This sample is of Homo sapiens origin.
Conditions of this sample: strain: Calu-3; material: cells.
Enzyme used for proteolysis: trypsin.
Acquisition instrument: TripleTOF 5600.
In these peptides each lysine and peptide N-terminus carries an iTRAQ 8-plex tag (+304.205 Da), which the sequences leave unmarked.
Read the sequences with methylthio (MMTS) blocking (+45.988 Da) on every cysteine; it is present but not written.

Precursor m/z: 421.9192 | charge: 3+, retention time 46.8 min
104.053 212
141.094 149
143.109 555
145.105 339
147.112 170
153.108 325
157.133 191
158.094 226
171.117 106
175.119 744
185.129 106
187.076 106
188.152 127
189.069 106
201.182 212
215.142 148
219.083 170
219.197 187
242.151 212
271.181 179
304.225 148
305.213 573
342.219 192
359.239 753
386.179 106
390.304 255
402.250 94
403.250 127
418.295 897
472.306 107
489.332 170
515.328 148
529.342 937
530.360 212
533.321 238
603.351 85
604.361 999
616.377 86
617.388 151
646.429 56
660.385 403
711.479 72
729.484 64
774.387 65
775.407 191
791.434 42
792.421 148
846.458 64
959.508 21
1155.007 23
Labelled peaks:
175.119 → y1+
359.239 → y3+
529.342 → y5+
660.385 → y6+
775.407 → y7+
846.458 → y8+
418.295 → b1+
489.332 → b2+
604.361 → b3+
792.421 → b5+
158.094 → y1-NH3+
271.181 → y2-NH3+
342.219 → y3-NH3+
390.304 → a1+
157.133 → int. IA-CO
185.129 → int. IA
189.069 → int. MG
242.151 → int. GIA
104.053 → immonium M
305.213 → cleaved tag
ID: LADMGIAIR, 99%
Mods: only the fixed ones
Chemical formula: C48[13C]7H98N15[15N]O15S
Bond coverage: 7 of 8
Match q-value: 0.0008
Observed mass: 1262.736 Da